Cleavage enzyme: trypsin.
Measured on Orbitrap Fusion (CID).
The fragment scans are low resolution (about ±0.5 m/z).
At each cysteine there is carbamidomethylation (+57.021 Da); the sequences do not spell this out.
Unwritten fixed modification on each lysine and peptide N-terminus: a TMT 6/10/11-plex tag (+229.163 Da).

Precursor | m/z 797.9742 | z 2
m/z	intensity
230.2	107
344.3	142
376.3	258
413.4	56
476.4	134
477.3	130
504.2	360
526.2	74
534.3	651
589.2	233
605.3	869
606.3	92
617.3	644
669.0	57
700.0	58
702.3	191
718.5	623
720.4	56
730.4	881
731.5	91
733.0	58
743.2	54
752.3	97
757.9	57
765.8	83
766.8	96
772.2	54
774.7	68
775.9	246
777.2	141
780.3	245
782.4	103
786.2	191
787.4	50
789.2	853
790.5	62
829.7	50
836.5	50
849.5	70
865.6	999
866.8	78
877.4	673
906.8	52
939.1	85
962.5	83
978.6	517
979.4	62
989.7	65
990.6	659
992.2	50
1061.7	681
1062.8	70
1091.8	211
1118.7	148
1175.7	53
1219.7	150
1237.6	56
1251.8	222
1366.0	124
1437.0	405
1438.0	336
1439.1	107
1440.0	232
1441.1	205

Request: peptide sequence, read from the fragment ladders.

The precursor at m/z 797.9742, charge 2+, has a neutral mass of 1593.934 Da.

From a start of water plus a proton (19.018), the y ions read from the C-terminal end:
y1 376.3: +357.3 = K(+229.16)
y3 534.3: +158.0 = maybe A + S, or G + T; order not shown
y4 605.3: +71.0 = A
y5 718.5: +113.2 = L/I
y6 865.6: +147.1 = F
y7 978.6: +113.0 = L/I
y8 1091.8: +113.2 = L/I
y9 1251.8: +160.0 = C(+57.02)
Mass difference, last y ion to MH+: 343.1 = N with the terminal +229.16

Beginning at a proton (1.007), read the b ions from the N-terminus:
b1 344.3: +343.3 = N with the terminal +229.16
b2 504.2: +159.9 = C(+57.02)
b3 617.3: +113.1 = L/I
b4 730.4: +113.1 = L/I
b5 877.4: +147.0 = F
b6 990.6: +113.2 = L/I
b7 1061.7: +71.1 = A
b8 1118.7: +57.0 = G
b9 1219.7: +101.0 = T
Subtracting water and the last b ion from MH+: 357.2 = K(+229.16)

Record: peptide NCLIFLAGTK, matched; mass 1593.932 Da, calculated. Caveat: nothing in these steps tells L from I.

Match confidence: confident
Peaks accounted for: 865.6 y6 | 730.4 b4 | 605.3 y4 | 789.2 parent-H2O^2 | 1061.7 b7 | 877.4 b5 | 990.6 b6 | 534.3 y3 | 617.3 b3 | 718.5 y5 | 978.6 y7 | 504.2 b2 | 376.3 y1 | 589.2 a3 | 1251.8 y9 | 1091.8 y8 | 1219.7 b9 | 1118.7 b8 | 344.3 b1 | 476.4 a2 | 606.3 y4 iso1 | 731.5 b4 iso1 | 866.8 y6 iso1 | 849.5 a5 | 1062.8 b7 iso1 | 979.4 y7 iso1